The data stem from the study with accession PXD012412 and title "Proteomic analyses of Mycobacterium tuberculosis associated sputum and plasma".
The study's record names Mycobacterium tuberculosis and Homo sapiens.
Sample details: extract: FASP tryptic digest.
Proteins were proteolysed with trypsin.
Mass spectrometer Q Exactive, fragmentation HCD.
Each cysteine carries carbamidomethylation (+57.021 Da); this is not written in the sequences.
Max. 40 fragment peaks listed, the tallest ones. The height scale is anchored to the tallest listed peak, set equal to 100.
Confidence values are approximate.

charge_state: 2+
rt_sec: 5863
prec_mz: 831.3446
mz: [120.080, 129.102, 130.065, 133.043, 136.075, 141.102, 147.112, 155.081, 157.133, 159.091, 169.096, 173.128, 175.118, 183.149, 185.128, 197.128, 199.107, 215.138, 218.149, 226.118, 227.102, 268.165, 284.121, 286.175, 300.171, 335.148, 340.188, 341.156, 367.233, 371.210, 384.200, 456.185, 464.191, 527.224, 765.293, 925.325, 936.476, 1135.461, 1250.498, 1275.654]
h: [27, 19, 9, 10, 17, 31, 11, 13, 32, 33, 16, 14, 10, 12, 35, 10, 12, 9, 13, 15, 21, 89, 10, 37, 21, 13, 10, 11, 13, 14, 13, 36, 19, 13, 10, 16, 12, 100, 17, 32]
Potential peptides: {"APGWDPLCWDECR": 0.99}
Modified residues: only the fixed ones | Formula: C72H100N20O22S2 | Calculated mass: 1660.6762 Da | Error: -1.0 ppm | Cleavages seen: 9 of 12 | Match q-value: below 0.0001 | From protein: IgGFc-binding protein (FCGBP, Q9Y6R7) | Protein's organism: Homo sapiens
Annotated peaks: 175.118 [y1+] | 335.148 [y2+] | 464.191 [y3+] | 765.293 [y5+] | 925.325 [y6+] | 1135.461 [y8+] | 1250.498 [y9+] | 169.096 [b2+] | 226.118 [b3+] | 527.224 [b5+] | 141.102 [a2+] | 456.185 [int(PGWD)] | 133.043 [immonium C(cam)] | 159.091 [immonium W]